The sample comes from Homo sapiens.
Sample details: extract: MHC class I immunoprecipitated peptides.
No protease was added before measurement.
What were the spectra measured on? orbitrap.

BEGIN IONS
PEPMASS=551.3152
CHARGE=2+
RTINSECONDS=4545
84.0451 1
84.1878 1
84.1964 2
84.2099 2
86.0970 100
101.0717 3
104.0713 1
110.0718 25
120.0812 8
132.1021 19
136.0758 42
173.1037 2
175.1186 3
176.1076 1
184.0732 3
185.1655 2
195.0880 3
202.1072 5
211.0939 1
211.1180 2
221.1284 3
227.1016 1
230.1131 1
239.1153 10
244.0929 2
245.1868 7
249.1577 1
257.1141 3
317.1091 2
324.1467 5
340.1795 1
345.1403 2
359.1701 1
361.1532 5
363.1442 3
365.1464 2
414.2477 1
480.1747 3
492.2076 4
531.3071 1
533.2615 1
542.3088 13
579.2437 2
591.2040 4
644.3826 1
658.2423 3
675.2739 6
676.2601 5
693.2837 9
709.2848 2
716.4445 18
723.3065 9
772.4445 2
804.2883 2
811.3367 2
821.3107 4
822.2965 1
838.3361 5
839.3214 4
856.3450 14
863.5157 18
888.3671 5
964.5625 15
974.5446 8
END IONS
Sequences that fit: {"HTFPLFAIR": "high"}
Formula: C54H80N14O11; Error: +2.5 ppm; Share of listed intensity explained: 48%; Cleavages seen: 4 of 8; Observed mass: 1100.616 Da
Annotated peaks: imm(L/I) 86.0970, imm(H) 110.0718, imm(F) 120.0812, y1 175.1186, a2 211.1180, b2 239.1153, parent-H2O++ 542.3088, y6 716.4445, y7 863.5157, y8 964.5625